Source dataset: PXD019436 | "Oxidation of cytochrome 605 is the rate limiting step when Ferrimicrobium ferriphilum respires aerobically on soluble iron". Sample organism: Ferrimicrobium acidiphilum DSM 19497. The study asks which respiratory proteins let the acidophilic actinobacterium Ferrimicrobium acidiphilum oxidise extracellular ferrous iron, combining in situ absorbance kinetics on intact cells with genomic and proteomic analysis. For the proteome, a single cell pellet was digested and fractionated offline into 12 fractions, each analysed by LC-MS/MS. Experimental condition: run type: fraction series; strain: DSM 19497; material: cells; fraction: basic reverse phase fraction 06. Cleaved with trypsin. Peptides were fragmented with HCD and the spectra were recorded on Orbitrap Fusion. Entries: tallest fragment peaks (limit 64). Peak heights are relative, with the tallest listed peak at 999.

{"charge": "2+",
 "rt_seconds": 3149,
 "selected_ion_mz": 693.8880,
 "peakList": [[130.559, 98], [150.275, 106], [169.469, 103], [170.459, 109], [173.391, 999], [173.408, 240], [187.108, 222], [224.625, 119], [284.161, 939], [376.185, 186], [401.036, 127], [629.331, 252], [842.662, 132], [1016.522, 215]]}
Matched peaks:
187.108,y2
284.161,y3
376.185,b3
629.331,y6
Putative peptide: FLDLVGITPFPPA [90%]
Modified residues: none
Chemical formula: C69H103N13O17
Monoisotopic mass: 1385.7595 Da
Backbone bonds with an ion: 4 of 12
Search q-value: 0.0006
From protein: Baseplate J-like protein (FEAC_09190, A0A0D8FY67)
Protein positions: 69-81
Taxon: Ferrimicrobium acidiphilum
Neutral mass: 1385.761 Da